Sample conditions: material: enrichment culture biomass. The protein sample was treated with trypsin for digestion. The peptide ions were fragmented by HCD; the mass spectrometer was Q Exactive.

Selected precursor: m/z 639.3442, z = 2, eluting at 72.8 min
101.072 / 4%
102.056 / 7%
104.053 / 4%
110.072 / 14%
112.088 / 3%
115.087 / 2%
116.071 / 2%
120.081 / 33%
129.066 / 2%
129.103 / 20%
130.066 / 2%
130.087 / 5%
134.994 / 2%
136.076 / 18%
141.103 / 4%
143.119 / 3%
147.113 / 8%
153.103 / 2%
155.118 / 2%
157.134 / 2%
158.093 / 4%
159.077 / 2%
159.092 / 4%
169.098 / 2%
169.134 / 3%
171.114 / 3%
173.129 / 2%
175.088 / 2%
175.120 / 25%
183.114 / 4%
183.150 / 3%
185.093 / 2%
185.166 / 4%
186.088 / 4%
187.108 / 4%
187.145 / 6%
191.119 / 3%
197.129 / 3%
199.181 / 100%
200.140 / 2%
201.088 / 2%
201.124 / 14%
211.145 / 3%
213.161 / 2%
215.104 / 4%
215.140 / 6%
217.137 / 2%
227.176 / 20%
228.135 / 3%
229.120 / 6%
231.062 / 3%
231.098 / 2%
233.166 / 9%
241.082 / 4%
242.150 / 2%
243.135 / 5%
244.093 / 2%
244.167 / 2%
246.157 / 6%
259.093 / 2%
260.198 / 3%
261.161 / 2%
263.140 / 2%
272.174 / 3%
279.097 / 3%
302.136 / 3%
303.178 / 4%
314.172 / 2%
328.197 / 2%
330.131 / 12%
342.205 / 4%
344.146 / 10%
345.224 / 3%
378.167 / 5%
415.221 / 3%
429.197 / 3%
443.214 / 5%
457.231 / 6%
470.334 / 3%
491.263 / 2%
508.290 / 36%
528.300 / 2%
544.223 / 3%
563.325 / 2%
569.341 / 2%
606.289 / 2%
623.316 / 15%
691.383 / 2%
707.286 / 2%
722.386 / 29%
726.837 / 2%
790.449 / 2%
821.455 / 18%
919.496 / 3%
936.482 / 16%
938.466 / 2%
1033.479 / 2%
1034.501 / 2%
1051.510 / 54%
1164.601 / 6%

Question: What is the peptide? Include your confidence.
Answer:
1. IIDDVVDYVAR, probability 99%

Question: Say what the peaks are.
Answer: 175.120 = y1 | 246.157 = y2 | 345.224 = y3 | 508.290 = y4 | 623.316 = y5 | 722.386 = y6 | 821.455 = y7 | 936.482 = y8 | 1051.510 = y9 | 1164.601 = y10 | 227.176 = b2 | 342.205 = b3 | 457.231 = b4 | 158.093 = y1-NH3 | 328.197 = y3-NH3 | 491.263 = y4-NH3 | 606.289 = y5-NH3 | 199.181 = a2 | 143.119 = internal VA-CO | 171.114 = internal VA | 187.108 = internal DV-CO | 201.124 = internal ID-CO | 215.104 = internal DV | 229.120 = internal ID | 231.062 = internal DD | 263.140 = internal YV | 279.097 = internal DY | 314.172 = internal DVV | 330.131 = internal DDV | 344.146 = internal IDD | 378.167 = internal VDY | 429.197 = internal DDVV | 443.214 = internal IDDV | 112.088 = immonium R-NH3 | 136.076 = immonium Y